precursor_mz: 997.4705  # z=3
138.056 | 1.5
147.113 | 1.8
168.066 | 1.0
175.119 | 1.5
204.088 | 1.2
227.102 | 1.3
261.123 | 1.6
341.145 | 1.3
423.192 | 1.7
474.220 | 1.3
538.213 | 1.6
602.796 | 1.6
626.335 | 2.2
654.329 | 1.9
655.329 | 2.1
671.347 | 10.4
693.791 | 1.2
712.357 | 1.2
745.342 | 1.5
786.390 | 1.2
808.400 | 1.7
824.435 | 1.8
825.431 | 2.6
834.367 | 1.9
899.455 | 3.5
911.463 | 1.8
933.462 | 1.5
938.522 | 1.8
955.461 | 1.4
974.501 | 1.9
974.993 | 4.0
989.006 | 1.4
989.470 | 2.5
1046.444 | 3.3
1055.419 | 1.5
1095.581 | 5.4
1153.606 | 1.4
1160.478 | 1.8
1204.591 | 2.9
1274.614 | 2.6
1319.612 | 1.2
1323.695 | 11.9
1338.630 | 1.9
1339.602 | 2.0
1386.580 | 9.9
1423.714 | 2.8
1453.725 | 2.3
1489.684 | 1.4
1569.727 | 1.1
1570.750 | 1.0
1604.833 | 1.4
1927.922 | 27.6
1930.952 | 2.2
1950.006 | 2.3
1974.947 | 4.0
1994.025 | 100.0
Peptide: IHAEQTQGPLELSSLPENPDADTDEQR
Estimated probability: 90%
Precursor error: -0.1 ppm
Matched intensity: 22%
Bonds covered: 7 of 26
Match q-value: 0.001
Species: Danio rerio
Precursor neutral mass: 2989.390 Da
Order not shown by the fragments: I1-Q7, G8-E11, L12-L15, P16-E17, P19-D20, A21-Q26
Ion assignments:
175.119 → y1
341.145 → internal PEN
602.796 → b11^2+
693.791 → y12^2+
808.400 → b7
834.367 → y7
1046.444 → y9
1160.478 → y10
1204.591 → b11
1386.580 → y12
1604.833 → b15
1927.922 → b18-NH3

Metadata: The sample was taken from Danio rerio. Recorded for this sample: material: regenerating mandible tissue. Proteolysis was carried out with trypsin. For these measurements the instrument was Q Exactive HF. Peaks come from MaxQuant's processed lists, in which most multiply charged fragments are given as 1+.